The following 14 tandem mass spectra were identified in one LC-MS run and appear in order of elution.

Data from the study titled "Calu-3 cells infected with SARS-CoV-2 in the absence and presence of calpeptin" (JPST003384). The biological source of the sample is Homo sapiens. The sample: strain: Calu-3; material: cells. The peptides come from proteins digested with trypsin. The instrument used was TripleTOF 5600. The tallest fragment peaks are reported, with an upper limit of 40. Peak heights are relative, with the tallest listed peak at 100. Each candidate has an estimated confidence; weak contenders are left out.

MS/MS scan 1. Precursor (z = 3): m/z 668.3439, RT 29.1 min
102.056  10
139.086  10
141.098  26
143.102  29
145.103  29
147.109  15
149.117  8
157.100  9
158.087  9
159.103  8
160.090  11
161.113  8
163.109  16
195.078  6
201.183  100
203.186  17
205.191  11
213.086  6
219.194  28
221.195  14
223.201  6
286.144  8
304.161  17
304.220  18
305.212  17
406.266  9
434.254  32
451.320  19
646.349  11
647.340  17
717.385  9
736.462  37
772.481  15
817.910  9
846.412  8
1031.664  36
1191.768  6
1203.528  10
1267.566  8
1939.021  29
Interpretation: [iTRAQ8plex]-EM[Oxidation]EAELEDERK[iTRAQ8plex] (high)
Fragment annotation: {"102.056": "imm. E", "305.212": "whole tag", "434.254": "b1", "451.320": "y1", "736.462": "y3", "846.412": "b5-64", "1267.566": "b8"}

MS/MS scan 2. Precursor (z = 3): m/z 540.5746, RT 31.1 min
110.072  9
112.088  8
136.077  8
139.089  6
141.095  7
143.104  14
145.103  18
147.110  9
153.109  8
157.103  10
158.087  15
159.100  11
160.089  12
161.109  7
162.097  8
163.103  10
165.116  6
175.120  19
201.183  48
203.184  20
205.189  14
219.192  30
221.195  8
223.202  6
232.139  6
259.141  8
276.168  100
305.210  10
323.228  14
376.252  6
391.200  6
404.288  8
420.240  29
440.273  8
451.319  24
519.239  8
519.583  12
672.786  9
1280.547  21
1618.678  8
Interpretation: [iTRAQ8plex]-DC[Methylthio]M[Oxidation]RELDDTR (high)
Fragment annotation: {"112.088": "imm. R-17", "175.120": "y1", "259.141": "y2-17", "276.168": "y2", "391.200": "y3", "420.240": "b1", "672.786": "b8^2"}

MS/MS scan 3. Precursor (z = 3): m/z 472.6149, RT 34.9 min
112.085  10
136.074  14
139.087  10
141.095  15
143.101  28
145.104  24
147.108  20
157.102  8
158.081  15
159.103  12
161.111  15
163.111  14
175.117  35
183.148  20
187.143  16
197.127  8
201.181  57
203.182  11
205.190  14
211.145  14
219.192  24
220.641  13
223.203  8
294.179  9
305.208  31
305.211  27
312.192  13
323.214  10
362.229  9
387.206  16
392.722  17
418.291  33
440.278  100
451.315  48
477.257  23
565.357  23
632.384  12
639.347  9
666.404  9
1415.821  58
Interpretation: [iTRAQ8plex]-IVDQIRPDR (high)
Fragment annotation: {"112.085": "imm. R-17", "175.117": "y1", "305.208": "whole tag", "392.722": "y6^2", "418.291": "b1", "632.384": "b3", "639.347": "y5-17"}

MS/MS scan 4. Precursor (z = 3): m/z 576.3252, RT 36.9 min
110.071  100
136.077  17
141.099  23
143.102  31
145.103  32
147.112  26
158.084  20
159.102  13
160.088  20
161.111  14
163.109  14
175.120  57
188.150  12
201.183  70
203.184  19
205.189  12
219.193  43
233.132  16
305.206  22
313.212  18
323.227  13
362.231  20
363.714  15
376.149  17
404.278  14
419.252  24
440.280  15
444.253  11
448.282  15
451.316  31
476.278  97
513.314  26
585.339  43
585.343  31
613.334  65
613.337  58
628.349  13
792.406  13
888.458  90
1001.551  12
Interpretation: [iTRAQ8plex]-GGGHILPYDQPLR (very high)
Fragment annotation: {"110.071": "imm. H", "136.077": "imm. Y", "175.120": "y1", "362.231": "b1", "363.714": "b5^2", "376.149": "PYD internal", "419.252": "b2", "448.282": "a3", "476.278": "b3", "513.314": "y4", "585.343": "a4", "613.337": "b4", "628.349": "y5", "888.458": "y7", "1001.551": "y8"}

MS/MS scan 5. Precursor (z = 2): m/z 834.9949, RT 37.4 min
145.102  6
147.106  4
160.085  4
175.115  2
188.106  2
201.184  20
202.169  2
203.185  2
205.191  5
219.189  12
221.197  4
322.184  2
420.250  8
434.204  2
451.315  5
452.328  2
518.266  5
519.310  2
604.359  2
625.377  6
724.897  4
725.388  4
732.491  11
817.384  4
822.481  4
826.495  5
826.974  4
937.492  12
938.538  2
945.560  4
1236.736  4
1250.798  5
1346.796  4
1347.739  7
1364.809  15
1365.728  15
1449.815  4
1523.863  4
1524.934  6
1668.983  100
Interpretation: [iTRAQ8plex]-DVFRDPALK[iTRAQ8plex] (high)
Fragment annotation: {"451.315": "y1", "519.310": "b2", "625.377": "y8^2", "732.491": "y4", "822.481": "b4", "826.495": "parent-17^2", "937.492": "b5", "1668.983": "parent"}

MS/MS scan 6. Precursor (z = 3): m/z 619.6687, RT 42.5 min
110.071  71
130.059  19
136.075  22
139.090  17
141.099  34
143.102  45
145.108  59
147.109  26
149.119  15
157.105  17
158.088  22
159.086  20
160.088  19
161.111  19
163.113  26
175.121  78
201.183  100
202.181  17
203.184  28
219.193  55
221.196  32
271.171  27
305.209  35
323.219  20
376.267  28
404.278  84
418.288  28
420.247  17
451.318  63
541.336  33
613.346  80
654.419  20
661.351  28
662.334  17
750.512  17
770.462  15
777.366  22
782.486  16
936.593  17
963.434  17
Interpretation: [iTRAQ8plex]-VHLQLWDTAGQER (high)
Fragment annotation: {"110.071": "imm. H", "271.171": "b2^2", "305.209": "whole tag", "404.278": "b1", "541.336": "b2", "654.419": "b3"}

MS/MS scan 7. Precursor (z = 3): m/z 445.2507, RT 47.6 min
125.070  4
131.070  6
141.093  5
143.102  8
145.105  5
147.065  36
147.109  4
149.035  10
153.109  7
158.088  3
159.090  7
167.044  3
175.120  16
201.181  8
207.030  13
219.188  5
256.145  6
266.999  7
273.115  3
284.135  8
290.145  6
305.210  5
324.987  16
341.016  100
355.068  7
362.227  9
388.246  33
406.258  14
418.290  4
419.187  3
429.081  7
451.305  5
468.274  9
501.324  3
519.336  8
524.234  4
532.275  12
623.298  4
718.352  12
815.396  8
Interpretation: [iTRAQ8plex]-TIPWLEDR (very high)
Fragment annotation: {"159.090": "imm. W", "175.120": "y1", "273.115": "y2-17", "290.145": "y2", "305.210": "whole tag", "406.258": "b1", "419.187": "y3", "501.324": "b2-18", "519.336": "b2", "532.275": "y4", "718.352": "y5", "815.396": "y6"}

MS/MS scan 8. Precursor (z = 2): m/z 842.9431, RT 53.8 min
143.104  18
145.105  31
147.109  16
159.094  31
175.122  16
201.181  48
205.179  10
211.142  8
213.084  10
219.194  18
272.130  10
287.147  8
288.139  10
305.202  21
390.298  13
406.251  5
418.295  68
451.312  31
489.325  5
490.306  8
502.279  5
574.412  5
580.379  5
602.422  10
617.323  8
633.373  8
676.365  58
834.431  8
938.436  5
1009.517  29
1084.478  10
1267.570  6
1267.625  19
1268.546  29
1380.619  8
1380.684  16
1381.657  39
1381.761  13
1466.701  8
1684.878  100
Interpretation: [iTRAQ8plex]-ISNQFDWALMR (high)
Fragment annotation: {"159.094": "imm. W", "175.122": "y1", "390.298": "a1", "418.295": "b1", "676.365": "y5", "834.431": "parent-17^2", "1009.517": "b6", "1267.570": "y10", "1684.878": "parent"}

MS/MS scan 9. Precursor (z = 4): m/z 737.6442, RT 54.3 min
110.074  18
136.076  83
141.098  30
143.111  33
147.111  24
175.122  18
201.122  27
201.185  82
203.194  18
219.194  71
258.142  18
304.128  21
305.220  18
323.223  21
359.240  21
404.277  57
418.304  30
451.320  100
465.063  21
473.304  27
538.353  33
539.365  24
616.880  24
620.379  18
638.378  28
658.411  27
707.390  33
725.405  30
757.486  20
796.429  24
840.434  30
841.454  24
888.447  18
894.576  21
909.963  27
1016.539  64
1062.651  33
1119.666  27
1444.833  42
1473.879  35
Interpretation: [iTRAQ8plex]-VSFSYAGLSGDDPDLGPAHVVTVIAR (high)
Fragment annotation: {"110.074": "imm. H", "136.076": "imm. Y", "175.122": "y1", "201.122": "LS internal", "359.240": "y3", "404.277": "b1", "473.304": "b2-18", "616.880": "y12^2", "620.379": "b3-18", "638.378": "b3", "707.390": "b4-18", "725.405": "b4", "757.486": "y7", "909.963": "y18^2", "1016.539": "b7", "1062.651": "y10", "1119.666": "y11", "1444.833": "y14"}

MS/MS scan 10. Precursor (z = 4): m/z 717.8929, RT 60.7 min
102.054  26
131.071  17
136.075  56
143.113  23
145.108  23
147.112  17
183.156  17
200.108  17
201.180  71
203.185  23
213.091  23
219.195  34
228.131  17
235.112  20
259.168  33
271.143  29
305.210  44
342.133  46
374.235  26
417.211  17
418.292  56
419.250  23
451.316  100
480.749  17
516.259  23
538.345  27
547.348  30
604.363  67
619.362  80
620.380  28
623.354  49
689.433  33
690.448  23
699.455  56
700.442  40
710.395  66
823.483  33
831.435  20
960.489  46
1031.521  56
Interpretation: [iTRAQ8plex]-SINPDEAVAYGAAVQAAILSGDK[iTRAQ8plex] (high)
Fragment annotation: {"102.054": "imm. E", "136.075": "imm. Y", "305.210": "whole tag", "451.316": "y1", "619.362": "b3", "623.354": "y3", "710.395": "y4", "823.483": "y5", "831.435": "b5", "960.489": "b6", "1031.521": "b7"}

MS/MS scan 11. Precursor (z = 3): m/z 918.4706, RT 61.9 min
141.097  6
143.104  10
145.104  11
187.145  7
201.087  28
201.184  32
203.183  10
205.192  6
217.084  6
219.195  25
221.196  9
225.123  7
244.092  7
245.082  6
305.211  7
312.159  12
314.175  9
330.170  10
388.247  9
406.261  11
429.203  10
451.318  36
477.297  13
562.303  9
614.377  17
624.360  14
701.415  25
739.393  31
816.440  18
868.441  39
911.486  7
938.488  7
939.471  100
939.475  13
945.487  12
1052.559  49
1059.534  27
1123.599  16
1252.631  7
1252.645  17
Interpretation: [iTRAQ8plex]-TAFDEAIAELDTLNEDSYK[iTRAQ8plex] (very high)
Fragment annotation: {"201.087": "EA internal", "217.084": "DT internal", "244.092": "NE internal", "305.211": "whole tag", "406.261": "b1", "451.318": "y1", "477.297": "b2", "614.377": "y2", "624.360": "b3", "701.415": "y3", "739.393": "b4", "816.440": "y4", "868.441": "b5", "939.471": "b6", "945.487": "y5", "1052.559": "b7", "1059.534": "y6", "1123.599": "b8", "1252.631": "b9"}

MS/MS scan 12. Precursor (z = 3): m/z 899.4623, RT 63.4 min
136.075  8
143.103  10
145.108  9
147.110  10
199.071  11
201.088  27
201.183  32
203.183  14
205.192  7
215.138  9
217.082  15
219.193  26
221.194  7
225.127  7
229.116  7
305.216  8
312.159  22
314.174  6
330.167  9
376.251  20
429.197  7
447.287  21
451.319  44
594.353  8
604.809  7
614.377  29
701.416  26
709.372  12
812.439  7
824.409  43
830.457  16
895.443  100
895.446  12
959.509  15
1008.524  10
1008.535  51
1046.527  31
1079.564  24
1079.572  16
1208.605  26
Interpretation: [iTRAQ8plex]-AAFDDAIAELDTLSEESYK[iTRAQ8plex] (very high)
Fragment annotation: {"136.075": "imm. Y", "199.071": "DT-18 internal", "201.088": "AE internal", "215.138": "TL internal", "217.082": "DT internal", "330.167": "LDT internal", "376.251": "b1", "429.197": "AELD internal", "447.287": "b2", "451.319": "y1", "594.353": "b3", "614.377": "y2", "701.416": "y3", "709.372": "b4", "812.439": "y4-18", "824.409": "b5", "830.457": "y4", "895.446": "b6", "959.509": "y5", "1008.535": "b7", "1046.527": "y6", "1079.564": "b8", "1208.605": "b9"}

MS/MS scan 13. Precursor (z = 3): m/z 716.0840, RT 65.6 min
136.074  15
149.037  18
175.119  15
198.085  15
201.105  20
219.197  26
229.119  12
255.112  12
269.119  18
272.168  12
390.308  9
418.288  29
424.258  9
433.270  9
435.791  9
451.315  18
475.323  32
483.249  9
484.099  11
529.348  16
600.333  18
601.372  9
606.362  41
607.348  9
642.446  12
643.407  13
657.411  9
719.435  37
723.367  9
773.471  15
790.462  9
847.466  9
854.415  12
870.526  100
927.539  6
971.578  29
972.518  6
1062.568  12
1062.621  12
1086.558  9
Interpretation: [iTRAQ8plex]-LGMIAGGTGITPMLQLIR (high)
Fragment annotation: {"175.119": "y1", "390.308": "a1", "475.323": "b2", "529.348": "y4", "606.362": "b3", "719.435": "b4", "773.471": "y6", "870.526": "y7", "971.578": "y8"}

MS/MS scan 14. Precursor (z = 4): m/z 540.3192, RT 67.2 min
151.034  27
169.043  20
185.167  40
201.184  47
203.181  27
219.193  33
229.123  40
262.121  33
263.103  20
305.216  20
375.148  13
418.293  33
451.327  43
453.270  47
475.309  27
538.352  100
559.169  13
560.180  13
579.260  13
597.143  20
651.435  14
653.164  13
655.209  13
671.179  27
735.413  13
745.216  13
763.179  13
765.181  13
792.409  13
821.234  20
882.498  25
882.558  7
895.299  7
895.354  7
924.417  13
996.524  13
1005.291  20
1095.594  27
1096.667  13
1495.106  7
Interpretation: [iTRAQ8plex]-LTTDFNVIVEALSK[iTRAQ8plex] (very high)
Fragment annotation: {"418.293": "b1", "451.327": "y1", "538.352": "y2", "651.435": "y3", "735.413": "b4", "882.498": "b5", "996.524": "b6", "1095.594": "b7"}